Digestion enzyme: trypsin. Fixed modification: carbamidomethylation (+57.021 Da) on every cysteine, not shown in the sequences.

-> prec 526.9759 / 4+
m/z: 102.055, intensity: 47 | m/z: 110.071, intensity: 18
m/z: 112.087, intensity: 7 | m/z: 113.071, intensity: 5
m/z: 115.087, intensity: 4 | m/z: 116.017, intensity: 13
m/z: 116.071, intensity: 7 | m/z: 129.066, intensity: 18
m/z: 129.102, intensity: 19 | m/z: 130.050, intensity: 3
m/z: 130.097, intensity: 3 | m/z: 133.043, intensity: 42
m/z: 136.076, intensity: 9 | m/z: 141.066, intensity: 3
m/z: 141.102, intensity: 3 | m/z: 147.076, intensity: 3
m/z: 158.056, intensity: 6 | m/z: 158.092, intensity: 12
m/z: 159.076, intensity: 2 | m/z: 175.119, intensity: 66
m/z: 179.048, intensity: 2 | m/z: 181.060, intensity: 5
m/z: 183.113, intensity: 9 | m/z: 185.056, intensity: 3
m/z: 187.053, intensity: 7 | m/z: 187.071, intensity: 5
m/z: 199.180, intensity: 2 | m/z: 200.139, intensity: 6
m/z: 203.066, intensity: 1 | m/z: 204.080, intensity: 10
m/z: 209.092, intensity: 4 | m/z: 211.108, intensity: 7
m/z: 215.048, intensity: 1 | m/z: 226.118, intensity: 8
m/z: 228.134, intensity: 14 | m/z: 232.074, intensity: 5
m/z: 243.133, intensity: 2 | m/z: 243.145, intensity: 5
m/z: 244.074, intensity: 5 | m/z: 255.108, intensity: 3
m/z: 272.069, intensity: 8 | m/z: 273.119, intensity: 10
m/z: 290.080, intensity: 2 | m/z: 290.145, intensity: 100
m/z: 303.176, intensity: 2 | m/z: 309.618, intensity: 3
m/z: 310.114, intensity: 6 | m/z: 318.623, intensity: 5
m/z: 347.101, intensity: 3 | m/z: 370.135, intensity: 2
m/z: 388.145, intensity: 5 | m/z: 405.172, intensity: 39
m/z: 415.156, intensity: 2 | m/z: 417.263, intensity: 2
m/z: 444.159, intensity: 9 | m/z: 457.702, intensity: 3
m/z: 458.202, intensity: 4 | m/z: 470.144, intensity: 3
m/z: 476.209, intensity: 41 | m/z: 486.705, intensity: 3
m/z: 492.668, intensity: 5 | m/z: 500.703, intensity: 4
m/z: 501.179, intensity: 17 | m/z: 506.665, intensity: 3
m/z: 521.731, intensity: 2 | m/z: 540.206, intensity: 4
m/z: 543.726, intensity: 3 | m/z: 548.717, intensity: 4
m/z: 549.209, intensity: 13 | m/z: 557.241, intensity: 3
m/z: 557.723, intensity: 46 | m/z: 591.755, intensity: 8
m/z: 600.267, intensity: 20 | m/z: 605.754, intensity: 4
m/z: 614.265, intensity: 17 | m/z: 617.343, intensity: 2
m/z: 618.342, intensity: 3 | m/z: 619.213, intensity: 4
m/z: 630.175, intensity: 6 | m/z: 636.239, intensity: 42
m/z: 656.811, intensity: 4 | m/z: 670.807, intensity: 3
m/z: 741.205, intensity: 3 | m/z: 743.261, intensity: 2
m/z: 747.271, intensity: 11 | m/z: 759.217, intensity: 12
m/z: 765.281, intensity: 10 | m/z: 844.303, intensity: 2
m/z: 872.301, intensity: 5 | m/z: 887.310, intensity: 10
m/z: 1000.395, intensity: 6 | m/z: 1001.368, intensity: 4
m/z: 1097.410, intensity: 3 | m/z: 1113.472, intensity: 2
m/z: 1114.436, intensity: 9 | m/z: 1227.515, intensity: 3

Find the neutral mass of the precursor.
A neutral mass of 2103.874 Da follows from (m/z − 1.00728) × 4.

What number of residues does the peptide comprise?
Number of residues: 17.

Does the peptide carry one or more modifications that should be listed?
No reportable modification.

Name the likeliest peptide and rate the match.
INKECCHGDLLECADDR, near certain, 99%

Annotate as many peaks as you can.
102.055: imm. E, 110.071: imm. H, 112.087: imm. R-NH3, 133.043: imm. C(cam), 158.092: y1-NH3, 159.076: internal-AD-CO, 175.119: y1, 187.071: internal-AD, 200.139: a2, 204.080: internal-CA-CO, 211.108: b2-NH3, 228.134: b2, 232.074: internal-CA, 243.133: internal-LE, 243.145: internal-NK, 272.069: internal-EC-H2O, 273.119: y2-NH3, 290.080: internal-EC, 290.145: y2, 309.618: y5-H2O²⁺, 310.114: y5-NH3²⁺, 318.623: y5²⁺, 347.101: internal-CAD, 388.145: y3-NH3, 405.172: y3, 458.202: y4-H2O, 470.144: internal-CHGD, 476.209: y4, 548.717: b9-H2O²⁺, 549.209: b9-NH3²⁺, 557.723: b9²⁺, 605.754: b10-NH3²⁺, 614.265: b10²⁺, 619.213: y5-NH3, 636.239: y5, 670.807: b11²⁺, 747.271: y6-H2O, 765.281: y6, 1097.410: b9-NH3, 1114.436: b9, 1227.515: b10

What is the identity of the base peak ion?
Identity of m/z 290.145: y2 - the last 2 residues (DR), charge 1+.